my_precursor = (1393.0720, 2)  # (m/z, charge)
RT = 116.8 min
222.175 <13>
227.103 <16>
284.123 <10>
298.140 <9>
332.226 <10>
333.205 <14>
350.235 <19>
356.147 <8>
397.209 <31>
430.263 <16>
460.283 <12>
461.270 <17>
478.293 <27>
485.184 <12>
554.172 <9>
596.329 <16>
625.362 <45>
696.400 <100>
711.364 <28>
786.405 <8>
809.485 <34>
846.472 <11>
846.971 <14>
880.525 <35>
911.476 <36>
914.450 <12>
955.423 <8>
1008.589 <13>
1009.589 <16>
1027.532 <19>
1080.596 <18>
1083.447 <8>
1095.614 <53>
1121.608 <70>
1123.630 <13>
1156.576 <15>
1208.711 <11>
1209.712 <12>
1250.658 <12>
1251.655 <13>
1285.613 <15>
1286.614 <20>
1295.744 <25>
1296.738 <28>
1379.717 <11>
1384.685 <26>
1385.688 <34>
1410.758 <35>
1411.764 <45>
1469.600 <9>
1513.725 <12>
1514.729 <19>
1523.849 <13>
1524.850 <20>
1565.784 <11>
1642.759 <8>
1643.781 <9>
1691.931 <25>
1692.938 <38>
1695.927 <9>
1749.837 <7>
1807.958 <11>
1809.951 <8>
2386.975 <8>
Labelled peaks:
1121.608: y9
911.476: y7
711.364: y5
596.329: y4
1251.655: y10 iso1
1250.658: y10
Ranked matches: {"ILDEDS(ph)WS(ph)DGEQEPITVDQTWR(+6)": "about even"}
Observed mass: 2784.129 Da

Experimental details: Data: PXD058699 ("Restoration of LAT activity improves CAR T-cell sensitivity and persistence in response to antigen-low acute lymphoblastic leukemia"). In terms of species, the sample is from Homo sapiens. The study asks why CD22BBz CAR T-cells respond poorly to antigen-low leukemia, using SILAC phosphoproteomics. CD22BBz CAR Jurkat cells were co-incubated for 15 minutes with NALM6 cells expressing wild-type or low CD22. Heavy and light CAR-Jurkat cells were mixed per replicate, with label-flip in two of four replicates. The sample: strain: Jurkat (CD22BBz CAR clone) co-incubated with NALM6; material: cells; time: 15 min co-incubation; extract: phosphopeptides (TiO2 and Fe-NTA enrichment); fraction: high pH fraction 11. The proteins underwent trypsin digestion. Instrument: Q Exactive HF-X; fragmentation: HCD.